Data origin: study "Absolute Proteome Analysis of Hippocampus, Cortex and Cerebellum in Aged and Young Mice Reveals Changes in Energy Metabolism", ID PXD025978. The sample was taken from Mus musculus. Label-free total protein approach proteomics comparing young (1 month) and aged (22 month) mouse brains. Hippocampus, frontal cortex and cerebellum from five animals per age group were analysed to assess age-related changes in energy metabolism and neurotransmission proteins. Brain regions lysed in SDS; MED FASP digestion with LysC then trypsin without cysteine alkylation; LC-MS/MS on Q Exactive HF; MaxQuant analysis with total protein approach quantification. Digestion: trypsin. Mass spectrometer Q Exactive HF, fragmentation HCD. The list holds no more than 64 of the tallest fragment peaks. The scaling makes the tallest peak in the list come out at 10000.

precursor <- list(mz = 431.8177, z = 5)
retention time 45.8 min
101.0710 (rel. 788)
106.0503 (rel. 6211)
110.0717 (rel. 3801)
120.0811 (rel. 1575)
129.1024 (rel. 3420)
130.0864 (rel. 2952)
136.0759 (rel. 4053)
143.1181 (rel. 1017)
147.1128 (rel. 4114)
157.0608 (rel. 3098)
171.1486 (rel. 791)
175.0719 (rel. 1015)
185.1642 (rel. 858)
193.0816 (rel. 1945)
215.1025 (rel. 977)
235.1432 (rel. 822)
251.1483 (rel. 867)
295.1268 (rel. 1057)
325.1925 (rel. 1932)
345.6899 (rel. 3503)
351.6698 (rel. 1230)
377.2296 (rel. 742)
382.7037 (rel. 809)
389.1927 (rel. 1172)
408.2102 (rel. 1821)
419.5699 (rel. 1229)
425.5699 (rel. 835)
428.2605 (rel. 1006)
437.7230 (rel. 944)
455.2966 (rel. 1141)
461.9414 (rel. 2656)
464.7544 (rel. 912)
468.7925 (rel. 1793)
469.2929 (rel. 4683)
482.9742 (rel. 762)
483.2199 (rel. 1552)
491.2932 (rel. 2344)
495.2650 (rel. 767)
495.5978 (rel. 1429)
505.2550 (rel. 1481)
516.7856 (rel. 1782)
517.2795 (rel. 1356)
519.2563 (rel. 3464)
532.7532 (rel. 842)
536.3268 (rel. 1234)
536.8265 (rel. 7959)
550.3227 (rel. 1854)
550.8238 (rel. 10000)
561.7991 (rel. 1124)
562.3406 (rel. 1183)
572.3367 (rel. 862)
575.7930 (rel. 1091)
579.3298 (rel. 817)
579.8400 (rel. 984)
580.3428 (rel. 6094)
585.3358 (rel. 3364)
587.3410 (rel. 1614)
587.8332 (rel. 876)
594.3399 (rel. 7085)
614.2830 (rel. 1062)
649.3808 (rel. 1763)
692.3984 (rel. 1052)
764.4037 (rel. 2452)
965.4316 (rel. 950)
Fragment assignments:
ion	m/z
y1 +K	147.1128
y6^2+	345.6899
y9 +CGD	965.4316
y9^2+	483.2199
y10^2+ +V	532.7532
y11^2+ +Y	614.2830
b8^2+	408.2102
b9^2+ +I	464.7544
y1-18	129.1024
y1-17	130.0864
imm H	110.0717
imm Y	136.0759
First choice: LIHEGGAHIYVCGDARNMAK
How sure: highly likely
Elemental formula: C92H147N29O27S2
Monoisotopic mass: 2154.0463 Da
Explained intensity: 21%
Cleavages seen: 6 of 19
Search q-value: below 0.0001
Species: Mus musculus